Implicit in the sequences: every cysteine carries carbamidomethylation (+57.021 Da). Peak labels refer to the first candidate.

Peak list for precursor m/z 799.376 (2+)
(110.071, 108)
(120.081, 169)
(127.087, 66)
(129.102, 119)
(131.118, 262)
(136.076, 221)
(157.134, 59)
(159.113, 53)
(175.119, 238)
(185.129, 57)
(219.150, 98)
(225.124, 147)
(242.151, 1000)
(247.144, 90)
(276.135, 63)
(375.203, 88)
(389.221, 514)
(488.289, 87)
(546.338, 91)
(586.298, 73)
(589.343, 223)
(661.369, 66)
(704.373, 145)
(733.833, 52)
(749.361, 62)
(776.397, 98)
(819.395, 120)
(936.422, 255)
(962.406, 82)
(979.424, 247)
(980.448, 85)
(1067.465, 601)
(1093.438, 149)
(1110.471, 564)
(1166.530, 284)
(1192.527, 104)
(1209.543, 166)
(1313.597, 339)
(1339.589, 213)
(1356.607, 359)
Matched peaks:
Imm-F: 120.08
y1+: 175.12
int. FV-CO: 219.15
b2-NH3+: 225.12
b2+: 242.15
int. FV: 247.14
int. QF: 276.14
int. QFV: 375.20
b3+: 389.22
b4+: 488.29
y5+: 589.34
y6+: 704.37
y12-H2O++: 733.83
y7+: 819.40
y8-NH3+: 962.41
y8+: 979.42
y9-NH3+: 1093.44
y9+: 1110.47
y10-NH3+: 1192.53
y10+: 1209.54
y11-NH3+: 1339.59
y11+: 1356.61
Call: IQFVMCDDGSVK[Carbamyl]R (90%)
Modified residues: carbamylation on K12; Explained intensity: 63%; Bond coverage: 8 of 12; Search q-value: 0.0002; Source protein: Recombination-associated protein RdgC (rdgC, A0ABD0BTH9); Observed mass: 1596.737 Da; Residues whose order the peaks leave open: I1-Q2, G9-K12

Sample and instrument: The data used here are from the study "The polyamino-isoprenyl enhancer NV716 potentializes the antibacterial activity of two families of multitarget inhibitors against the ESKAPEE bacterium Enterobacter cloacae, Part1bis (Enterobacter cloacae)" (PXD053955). Taxonomy: Enterobacter cloacae. Sample details: strain: ATCC 23355; material: cell lysate; extract: streptavidin enrichment of click-labelled proteins. Digestion was done with trypsin. Spectra were acquired on Q Exactive Plus. Fragments with a clear isotope pattern were recalculated as singly charged ions.